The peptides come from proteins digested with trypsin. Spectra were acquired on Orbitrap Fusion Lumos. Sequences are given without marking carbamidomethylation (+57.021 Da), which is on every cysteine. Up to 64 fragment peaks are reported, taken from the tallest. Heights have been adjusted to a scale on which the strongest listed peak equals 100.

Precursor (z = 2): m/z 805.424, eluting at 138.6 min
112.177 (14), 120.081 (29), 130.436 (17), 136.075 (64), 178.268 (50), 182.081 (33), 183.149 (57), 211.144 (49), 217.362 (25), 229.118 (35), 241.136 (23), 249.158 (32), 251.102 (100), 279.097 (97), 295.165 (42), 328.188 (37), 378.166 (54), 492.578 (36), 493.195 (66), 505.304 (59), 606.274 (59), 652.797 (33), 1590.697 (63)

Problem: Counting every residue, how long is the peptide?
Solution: Residues: 14.

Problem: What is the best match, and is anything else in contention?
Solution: DYVDIVEIGTPIIY
ID confidence: very strong

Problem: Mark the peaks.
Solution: 136.075 -> Imm-Y | 182.081 -> y1 | 183.149 -> PI-28 internal | 211.144 -> PI internal | 229.118 -> DI internal | 251.102 -> a2 | 279.097 -> b2 | 295.165 -> y2 | 328.188 -> VDI internal | 378.166 -> b3 | 493.195 -> b4 | 505.304 -> y4 | 606.274 -> b5